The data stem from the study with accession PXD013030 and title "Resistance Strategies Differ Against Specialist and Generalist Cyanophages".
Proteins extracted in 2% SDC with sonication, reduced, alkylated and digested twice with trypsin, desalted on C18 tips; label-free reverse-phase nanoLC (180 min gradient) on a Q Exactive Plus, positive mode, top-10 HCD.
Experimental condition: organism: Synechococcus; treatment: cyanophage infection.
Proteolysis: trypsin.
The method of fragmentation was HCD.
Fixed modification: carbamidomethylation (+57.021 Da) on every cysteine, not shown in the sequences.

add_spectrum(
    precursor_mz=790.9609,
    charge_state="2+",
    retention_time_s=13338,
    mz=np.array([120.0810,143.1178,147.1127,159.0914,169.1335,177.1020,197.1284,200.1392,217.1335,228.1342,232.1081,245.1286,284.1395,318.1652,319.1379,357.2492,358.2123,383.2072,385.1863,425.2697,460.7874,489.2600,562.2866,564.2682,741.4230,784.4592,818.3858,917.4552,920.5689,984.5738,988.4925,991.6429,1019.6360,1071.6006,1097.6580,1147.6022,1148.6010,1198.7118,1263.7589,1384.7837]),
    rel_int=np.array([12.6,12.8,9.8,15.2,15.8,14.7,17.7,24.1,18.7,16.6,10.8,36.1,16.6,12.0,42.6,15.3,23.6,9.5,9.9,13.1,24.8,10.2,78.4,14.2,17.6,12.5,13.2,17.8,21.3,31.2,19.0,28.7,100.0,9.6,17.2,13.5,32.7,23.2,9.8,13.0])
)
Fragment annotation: 147.1127 (y1), 159.0914 (imm W), 169.1335 (a2), 197.1284 (b2), 357.2492 (y3), 383.2072 (b3), 385.1863 (int(PWT)), 741.4230 (y13++), 784.4592 (y7), 984.5738 (y9), 1097.6580 (y10), 1198.7118 (y11), 1384.7837 (y12)
Hits: {"VPWTISIEALNPIK": "highly likely, 90%"}
Calculated monoisotopic mass: 1579.8974 Da
Precursor mass error: +6.2 ppm
Intensity explained: 24%
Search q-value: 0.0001
Neutral mass: 1579.907 Da
Residues whose order the peaks leave open: S6-I7, E8-N11, P12-I13